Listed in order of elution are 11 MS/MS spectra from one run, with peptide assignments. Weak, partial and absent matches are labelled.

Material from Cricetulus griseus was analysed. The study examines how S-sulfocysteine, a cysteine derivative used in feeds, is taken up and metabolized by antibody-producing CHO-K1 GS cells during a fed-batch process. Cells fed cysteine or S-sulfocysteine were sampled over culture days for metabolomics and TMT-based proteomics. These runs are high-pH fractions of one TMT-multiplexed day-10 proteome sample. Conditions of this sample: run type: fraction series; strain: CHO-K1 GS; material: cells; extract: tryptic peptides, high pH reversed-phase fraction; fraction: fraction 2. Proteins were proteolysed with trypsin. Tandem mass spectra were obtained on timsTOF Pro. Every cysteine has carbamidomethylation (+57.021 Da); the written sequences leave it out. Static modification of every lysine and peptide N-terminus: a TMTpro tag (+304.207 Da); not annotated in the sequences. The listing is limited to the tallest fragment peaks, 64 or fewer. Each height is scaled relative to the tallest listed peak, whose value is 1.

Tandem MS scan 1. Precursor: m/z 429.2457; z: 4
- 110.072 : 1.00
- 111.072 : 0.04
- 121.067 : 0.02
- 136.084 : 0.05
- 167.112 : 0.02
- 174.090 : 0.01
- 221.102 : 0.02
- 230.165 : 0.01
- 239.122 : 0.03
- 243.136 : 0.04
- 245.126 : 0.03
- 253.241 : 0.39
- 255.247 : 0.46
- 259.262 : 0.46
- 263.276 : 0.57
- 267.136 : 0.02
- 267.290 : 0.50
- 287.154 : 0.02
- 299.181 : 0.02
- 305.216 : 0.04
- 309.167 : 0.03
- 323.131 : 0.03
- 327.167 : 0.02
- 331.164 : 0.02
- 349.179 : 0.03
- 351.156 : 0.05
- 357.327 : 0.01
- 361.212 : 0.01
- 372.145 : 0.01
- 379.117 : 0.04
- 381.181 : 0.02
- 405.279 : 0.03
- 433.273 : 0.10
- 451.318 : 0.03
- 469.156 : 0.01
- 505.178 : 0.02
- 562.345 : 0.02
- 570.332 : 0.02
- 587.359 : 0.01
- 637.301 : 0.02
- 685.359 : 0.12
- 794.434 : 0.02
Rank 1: unknown

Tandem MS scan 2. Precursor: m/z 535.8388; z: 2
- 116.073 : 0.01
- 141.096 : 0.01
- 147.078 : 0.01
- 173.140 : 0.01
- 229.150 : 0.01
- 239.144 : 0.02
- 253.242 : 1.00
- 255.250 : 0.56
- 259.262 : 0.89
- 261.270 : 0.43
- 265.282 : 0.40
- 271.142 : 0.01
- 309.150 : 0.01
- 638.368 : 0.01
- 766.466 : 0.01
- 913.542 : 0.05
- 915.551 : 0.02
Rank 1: none found

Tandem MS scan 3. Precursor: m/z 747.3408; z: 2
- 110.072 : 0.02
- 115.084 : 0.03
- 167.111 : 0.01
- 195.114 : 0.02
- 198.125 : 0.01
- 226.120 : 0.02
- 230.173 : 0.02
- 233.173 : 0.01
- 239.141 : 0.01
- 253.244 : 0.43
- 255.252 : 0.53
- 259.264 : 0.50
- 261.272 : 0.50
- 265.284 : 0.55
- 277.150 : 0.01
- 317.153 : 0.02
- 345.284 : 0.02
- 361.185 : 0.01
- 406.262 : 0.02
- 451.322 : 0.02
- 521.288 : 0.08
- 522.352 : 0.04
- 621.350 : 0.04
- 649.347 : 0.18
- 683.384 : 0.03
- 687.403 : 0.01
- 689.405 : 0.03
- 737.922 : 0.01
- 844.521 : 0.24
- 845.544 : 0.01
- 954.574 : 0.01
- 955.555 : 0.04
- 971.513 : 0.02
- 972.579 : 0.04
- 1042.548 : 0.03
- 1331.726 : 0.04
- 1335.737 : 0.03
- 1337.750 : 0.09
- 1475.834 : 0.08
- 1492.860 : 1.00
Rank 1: no reliable match
Seems to contain ions of: TDQPPQAK, 2+, precursor 746.93. Ions: 451.322: y1, 521.288: b2, 649.347: b3, 844.521: y5, 971.513: b6, 972.579: y6, 1042.548: b7

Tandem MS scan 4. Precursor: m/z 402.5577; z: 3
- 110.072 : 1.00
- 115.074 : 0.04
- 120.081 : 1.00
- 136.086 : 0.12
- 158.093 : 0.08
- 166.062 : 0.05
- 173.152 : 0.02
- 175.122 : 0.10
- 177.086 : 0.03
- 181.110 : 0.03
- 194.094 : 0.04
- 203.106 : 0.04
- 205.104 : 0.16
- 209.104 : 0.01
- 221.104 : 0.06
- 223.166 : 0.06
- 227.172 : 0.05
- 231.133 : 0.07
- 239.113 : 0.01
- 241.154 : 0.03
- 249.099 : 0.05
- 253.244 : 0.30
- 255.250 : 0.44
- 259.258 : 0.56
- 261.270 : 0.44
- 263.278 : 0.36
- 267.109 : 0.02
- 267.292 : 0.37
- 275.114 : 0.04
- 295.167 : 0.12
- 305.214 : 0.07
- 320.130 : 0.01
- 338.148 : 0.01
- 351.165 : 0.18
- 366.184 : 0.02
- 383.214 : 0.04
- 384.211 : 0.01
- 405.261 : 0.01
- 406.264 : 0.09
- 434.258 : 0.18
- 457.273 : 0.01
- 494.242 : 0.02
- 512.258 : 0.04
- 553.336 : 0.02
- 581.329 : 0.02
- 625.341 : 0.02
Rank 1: EFLEHAR
Assignment confidence: 0.55
Competing matches: none of these [0.45]
Peak annotations: 110.072: imm(H), 120.081: imm(F), 158.093: y1-NH3, 175.122: y1, 181.110: HA-CO internal, 209.104: HA internal, 239.113: EH-CO internal, 249.099: EH-H2O internal, 267.109: EH internal, 305.214: intact tag, 338.148: EHA internal, 366.184: y3-NH3, 383.214: y3, 406.264: a1, 434.258: b1, 494.242: y4-H2O, 512.258: y4, 553.336: a2, 581.329: b2, 625.341: y5

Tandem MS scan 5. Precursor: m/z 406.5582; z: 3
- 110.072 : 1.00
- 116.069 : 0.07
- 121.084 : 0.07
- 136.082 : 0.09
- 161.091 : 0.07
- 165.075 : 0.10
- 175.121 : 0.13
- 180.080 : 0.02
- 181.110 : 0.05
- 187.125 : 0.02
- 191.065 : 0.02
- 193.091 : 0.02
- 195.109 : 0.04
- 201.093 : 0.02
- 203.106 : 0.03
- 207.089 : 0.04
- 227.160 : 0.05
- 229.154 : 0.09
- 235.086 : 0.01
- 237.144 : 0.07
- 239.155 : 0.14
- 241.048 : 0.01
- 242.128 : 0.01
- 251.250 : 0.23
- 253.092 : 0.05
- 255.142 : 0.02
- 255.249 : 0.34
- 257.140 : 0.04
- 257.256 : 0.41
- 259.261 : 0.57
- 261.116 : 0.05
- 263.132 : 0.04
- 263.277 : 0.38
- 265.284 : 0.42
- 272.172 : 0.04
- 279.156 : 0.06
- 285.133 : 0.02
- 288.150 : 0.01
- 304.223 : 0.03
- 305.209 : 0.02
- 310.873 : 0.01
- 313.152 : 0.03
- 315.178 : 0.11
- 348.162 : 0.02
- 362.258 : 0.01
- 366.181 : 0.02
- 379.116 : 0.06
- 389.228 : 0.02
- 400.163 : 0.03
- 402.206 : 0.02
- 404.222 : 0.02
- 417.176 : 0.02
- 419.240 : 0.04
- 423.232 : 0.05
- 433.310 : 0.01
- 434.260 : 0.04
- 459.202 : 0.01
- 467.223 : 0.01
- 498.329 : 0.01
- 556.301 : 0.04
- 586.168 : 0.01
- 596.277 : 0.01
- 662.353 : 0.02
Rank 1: ELDHFPR
Assignment confidence: 0.50
Competing matches: none of these [0.50]
Peak annotations: 110.072: imm(H), 175.121: y1, 255.142: y2-NH3, 272.172: y2, 366.181: LDH internal, 400.163: DHF internal, 402.206: y3-NH3, 419.240: y3, 434.260: b1, 556.301: y4

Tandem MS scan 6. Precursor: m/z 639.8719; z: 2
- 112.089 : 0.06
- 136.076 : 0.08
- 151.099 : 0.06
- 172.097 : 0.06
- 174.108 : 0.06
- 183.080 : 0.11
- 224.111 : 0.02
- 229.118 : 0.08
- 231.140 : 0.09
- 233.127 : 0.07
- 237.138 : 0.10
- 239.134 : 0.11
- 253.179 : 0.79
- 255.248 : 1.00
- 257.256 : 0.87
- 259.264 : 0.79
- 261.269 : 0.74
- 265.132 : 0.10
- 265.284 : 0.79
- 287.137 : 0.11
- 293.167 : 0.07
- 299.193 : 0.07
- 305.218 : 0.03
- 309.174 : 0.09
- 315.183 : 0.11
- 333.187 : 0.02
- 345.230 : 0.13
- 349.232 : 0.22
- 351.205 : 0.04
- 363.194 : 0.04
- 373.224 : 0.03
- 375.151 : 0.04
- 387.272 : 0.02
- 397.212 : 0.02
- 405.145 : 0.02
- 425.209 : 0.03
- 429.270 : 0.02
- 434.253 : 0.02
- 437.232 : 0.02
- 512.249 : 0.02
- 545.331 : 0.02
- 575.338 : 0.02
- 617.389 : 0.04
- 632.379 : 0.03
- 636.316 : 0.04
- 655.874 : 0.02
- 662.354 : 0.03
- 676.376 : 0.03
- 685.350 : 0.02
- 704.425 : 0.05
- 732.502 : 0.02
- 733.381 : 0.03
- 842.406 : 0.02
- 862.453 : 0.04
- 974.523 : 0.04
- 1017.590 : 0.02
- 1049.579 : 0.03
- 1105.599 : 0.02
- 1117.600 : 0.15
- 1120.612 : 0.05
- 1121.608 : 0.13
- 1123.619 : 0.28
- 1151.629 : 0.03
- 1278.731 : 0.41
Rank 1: LQASIEASR
Assignment confidence: 0.45
Competing matches: none of these [0.55]
Peak annotations: 333.187: y3, 617.389: b3, 662.354: y6, 704.425: b4, 733.381: y7, 1017.590: b7, 1278.731: prec

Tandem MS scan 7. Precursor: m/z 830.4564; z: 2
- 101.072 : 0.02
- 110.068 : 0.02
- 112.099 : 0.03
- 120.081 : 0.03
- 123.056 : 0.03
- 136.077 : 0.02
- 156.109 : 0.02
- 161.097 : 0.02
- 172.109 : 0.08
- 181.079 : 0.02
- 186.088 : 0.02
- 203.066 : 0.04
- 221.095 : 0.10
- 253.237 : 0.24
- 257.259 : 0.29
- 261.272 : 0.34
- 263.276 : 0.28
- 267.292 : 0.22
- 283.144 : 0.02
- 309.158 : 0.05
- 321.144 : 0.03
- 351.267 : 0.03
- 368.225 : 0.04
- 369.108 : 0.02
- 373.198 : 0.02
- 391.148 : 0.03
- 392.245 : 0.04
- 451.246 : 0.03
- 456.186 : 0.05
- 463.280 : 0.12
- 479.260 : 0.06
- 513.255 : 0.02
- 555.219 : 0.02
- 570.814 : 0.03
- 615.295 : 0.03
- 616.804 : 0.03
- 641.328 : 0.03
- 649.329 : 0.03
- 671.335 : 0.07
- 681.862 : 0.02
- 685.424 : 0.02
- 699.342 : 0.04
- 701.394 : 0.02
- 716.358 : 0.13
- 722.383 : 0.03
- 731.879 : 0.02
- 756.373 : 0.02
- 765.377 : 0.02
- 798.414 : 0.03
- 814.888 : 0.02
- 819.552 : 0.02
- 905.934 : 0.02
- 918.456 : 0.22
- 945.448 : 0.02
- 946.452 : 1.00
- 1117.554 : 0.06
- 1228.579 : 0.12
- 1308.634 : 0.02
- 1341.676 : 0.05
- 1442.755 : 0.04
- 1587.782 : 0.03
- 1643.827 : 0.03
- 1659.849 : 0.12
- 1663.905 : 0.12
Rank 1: no confident match

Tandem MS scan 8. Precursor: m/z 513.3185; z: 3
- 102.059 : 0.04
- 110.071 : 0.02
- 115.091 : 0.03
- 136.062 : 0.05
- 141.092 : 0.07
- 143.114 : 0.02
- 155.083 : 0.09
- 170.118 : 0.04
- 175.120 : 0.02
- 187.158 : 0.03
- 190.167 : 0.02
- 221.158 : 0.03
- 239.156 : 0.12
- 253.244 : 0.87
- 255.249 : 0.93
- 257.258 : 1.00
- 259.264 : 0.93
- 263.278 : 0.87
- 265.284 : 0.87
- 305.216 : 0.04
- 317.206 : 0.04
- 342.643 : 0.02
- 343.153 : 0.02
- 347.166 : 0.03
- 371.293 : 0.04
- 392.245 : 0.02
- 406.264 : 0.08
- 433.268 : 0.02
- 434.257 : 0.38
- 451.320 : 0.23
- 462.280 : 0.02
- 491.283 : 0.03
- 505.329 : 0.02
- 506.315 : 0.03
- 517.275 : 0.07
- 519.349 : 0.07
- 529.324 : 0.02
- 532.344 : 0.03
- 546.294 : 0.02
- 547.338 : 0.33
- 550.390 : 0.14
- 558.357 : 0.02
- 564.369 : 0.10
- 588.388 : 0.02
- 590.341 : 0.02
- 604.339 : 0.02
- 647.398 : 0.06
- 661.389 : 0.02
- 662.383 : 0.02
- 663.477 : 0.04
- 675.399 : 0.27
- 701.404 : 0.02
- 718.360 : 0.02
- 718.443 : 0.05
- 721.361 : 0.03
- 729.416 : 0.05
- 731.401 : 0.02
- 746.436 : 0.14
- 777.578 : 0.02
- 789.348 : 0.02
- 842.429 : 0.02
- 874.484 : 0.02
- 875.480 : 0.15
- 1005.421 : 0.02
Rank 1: ELQAELVK
Assignment confidence: 0.95
Competing matches: none
Peak annotations: 305.216: intact tag, 406.264: a1, 434.257: b1, 451.320: y1, 519.349: a2, 547.338: b2, 550.390: y2, 663.477: y3, 675.399: b3, 718.443: a4, 729.416: b4-NH3, 746.436: b4, 875.480: b5

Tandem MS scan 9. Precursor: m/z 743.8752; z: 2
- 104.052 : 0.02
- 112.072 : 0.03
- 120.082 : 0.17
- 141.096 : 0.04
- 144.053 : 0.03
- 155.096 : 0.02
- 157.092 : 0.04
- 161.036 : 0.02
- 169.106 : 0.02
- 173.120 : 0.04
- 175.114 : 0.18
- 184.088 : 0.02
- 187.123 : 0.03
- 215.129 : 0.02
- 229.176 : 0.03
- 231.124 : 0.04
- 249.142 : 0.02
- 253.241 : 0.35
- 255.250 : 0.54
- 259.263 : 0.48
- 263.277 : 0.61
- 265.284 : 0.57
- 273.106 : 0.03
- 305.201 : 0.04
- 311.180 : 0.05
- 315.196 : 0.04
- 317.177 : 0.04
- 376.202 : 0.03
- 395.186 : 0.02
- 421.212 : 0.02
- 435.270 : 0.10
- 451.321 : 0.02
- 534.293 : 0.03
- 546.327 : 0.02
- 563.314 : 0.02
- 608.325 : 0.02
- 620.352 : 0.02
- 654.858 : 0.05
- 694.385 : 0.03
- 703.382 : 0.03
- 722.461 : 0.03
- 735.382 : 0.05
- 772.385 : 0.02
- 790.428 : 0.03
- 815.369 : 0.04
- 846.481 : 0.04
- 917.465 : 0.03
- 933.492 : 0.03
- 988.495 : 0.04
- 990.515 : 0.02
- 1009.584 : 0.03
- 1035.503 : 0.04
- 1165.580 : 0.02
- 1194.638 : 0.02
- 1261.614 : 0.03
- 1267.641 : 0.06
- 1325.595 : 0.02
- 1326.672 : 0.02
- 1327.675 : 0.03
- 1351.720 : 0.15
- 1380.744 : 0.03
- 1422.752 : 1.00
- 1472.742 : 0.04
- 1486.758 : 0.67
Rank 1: unknown

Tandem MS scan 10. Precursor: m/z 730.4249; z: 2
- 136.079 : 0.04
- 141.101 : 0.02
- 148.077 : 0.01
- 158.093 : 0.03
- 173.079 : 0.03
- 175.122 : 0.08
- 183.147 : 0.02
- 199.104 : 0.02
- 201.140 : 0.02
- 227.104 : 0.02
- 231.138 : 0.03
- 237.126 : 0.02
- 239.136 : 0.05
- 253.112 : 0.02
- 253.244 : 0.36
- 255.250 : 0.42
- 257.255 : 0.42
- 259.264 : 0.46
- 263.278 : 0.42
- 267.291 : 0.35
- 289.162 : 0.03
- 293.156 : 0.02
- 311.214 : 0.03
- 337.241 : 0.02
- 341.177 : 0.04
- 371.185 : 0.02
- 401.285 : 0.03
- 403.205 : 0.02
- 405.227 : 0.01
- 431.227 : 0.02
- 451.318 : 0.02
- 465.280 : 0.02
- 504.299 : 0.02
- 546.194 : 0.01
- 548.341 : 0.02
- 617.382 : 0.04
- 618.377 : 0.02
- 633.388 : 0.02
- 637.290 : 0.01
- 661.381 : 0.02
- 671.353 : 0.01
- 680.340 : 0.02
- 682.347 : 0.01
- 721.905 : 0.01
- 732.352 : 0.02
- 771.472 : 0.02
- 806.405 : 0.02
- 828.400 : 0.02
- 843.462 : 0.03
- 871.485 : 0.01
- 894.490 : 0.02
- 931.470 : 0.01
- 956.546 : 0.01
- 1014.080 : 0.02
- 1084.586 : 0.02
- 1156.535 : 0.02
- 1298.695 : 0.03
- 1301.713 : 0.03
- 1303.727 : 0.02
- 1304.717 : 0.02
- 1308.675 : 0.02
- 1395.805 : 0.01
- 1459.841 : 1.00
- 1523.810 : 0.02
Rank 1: AQLPESELLR
Assignment confidence: 0.45
Competing matches: none of these [0.55]
Peak annotations: 158.093: y1-NH3, 175.122: y1, 401.285: y3, 617.382: b3, 721.905: prec-NH3++, 843.462: y7, 956.546: y8, 1084.586: y9, 1459.841: prec

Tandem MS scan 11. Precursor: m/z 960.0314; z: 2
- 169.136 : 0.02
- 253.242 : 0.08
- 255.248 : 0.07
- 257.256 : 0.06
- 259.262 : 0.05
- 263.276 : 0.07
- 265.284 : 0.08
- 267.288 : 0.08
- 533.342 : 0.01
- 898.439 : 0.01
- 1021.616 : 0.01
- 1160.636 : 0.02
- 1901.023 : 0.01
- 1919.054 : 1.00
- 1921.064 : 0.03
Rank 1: none found